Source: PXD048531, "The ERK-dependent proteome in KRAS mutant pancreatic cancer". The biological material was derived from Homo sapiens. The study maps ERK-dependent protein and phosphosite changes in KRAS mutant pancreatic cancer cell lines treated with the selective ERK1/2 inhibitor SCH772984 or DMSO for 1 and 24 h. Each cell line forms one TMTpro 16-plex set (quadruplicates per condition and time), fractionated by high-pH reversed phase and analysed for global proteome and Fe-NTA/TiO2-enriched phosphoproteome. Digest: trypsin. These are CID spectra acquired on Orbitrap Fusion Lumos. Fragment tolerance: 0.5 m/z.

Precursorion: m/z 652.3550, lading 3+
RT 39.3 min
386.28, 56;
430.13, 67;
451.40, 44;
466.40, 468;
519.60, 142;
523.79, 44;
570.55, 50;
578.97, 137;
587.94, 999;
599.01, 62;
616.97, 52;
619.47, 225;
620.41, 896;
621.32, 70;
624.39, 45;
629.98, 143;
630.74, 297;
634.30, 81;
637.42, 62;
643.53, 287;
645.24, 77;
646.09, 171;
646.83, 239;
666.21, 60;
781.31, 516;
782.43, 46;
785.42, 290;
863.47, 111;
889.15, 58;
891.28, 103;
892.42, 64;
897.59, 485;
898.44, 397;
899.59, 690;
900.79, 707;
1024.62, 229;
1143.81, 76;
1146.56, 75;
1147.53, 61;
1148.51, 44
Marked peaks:
386.28 y3 +PNR
466.40 y5 2+ +LK(tmtpro)
523.79 y6 2+ +D
587.94 y7 2+ +Q
645.24 y8 2+ +D
666.21 b3 +(tmtpro)-TME
781.31 b4 +D
1024.62 b6 +QD
785.42 b8 2+ +LK(tmtpro)
891.28 b10 2+ +PN
578.97 y7-H2O 2+
782.43 b4 13C
Peptide call: (tmtpro)-TMEDQDLK(tmtpro)PNR
Estimated probability: 99%
PTMs: a TMTpro tag on the N-terminus and a TMTpro tag on K8; Precursor mass error: -0.4 ppm; Matched intensity: 35%; Cleavages seen: 6 of 10; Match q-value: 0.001; Measured neutral mass: 1954.043 Da; Stretches of unproven order: T1-E3, L7-K8, P9-N10